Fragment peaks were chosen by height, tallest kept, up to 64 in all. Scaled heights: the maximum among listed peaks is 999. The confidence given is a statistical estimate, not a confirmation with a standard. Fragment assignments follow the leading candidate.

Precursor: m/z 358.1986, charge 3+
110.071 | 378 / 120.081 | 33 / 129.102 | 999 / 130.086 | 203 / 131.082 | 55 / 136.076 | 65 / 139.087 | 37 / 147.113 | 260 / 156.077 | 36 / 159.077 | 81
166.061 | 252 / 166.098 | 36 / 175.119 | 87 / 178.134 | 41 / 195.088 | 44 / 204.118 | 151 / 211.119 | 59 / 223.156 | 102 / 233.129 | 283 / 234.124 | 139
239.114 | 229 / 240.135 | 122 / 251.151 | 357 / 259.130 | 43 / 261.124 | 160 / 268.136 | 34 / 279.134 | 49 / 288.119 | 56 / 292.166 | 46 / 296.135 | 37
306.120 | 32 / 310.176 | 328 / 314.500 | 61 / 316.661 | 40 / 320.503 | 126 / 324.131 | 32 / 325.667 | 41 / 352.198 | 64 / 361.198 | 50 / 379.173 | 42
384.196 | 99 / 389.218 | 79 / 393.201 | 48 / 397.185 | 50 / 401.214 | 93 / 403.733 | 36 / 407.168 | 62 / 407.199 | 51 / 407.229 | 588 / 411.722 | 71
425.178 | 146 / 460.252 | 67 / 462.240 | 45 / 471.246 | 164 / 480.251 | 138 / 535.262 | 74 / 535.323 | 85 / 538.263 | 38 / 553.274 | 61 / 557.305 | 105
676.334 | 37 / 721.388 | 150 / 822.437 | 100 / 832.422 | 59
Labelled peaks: -
Putative IDs: no peptide assigned
Precursor neutral mass: 1071.574 Da

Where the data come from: The analysed material came from Homo sapiens. The sample: clinical group: histologically normal; time: adult; material: natural killer cells; extract: SDS-PAGE gel protein fractionation; method: gel fractionation, LTQ Orbitrap Elite; fraction: 11. Digestion was done with trypsin. The method of fragmentation was HCD.